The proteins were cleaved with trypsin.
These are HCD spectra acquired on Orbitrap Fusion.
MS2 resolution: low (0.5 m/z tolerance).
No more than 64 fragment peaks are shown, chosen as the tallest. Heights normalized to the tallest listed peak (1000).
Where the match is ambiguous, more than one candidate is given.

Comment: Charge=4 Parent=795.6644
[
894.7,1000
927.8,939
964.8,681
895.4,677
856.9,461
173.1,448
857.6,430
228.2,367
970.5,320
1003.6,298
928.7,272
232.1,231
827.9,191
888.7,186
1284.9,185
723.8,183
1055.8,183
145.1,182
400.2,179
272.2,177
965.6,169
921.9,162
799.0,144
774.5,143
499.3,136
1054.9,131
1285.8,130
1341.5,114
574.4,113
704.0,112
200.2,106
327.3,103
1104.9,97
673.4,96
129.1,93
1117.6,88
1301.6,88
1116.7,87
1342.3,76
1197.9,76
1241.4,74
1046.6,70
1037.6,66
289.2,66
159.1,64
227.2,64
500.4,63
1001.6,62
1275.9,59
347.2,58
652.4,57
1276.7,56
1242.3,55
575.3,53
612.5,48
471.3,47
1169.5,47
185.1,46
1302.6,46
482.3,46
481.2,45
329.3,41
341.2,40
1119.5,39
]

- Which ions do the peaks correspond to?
  - y2 +GR, 232.1
- y3 +D, 347.2
- y5 +NI, 574.4
- y6 +V, 673.4
- y7 +T, 774.5
- y9 +VQ, 1001.6
- y10 +D, 1116.7
- y12 +GQ, 1301.6
- y19++, 1054.9
- y19+++, 704.0
- y20++ +V, 1104.9
- y22++ +GE, 1197.9
- y22+++, 799.0
- y23++ +S, 1241.4
- y23+++, 827.9
- y24++ +S, 1284.9
- y24+++, 856.9
- y25++ +L, 1341.5
- y25+++, 894.7
- y26+++ +V, 927.8
- y27+++ +Q, 970.5
- y28+++ +V, 1003.6
- b2 +TA, 173.1
- b3 +V, 272.2
- b4 +Q, 400.2
- b5 +V, 499.3
- b6 +L, 612.5
- y3-H2O, 329.3
- b5-H2O, 481.2
- b5-NH3, 482.3
- a2, 145.1
- a5, 471.3
- y5 isotope, 575.3
- y12 isotope, 1302.6

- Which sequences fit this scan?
  TAVQVLSSGEVHDIVSQKGQDVQTVNIDGR - 0.99

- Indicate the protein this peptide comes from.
  Sickle tail protein (Skt, A2AQ25), residues 1395 to 1424 (shared; other genes: 1).

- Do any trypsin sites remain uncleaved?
  Cleavage was missed after K18, for a total of 1.

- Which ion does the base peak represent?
  The peak at m/z 894.7 comes from y25+++, that is, the last 25 residues (LSSGEVHDIVSQKGQDVQTVNIDGR), charge 3+.

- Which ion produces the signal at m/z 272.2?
  For m/z 272.2, the assignment is b3: the first 3 residues (TAV), charge 1+.